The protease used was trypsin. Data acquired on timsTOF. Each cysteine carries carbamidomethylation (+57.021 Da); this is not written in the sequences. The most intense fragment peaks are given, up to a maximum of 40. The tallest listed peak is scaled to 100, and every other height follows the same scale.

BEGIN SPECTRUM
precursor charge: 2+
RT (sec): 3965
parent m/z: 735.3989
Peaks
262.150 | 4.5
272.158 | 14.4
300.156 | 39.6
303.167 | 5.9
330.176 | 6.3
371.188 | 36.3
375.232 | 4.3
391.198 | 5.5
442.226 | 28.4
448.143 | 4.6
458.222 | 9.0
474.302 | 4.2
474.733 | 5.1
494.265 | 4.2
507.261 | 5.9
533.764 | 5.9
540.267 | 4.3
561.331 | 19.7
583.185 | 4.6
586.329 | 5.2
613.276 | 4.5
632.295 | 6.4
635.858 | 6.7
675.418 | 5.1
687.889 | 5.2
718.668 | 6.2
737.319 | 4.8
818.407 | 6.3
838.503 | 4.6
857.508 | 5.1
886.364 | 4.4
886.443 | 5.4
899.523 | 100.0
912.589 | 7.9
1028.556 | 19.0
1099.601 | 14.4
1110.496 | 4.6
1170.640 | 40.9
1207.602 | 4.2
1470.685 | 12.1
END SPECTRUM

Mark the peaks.
y8	899.523
y11	1170.640
b3	300.156
b4	371.188
b5	442.226
y5	561.331
y9	1028.556
a3	272.158
y10	1099.601
y3	375.232
y4	474.302

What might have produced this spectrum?
(+42.01)-ASVAAEPQLSVVTR, probability 0.99

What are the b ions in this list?
b3, b4 and b5.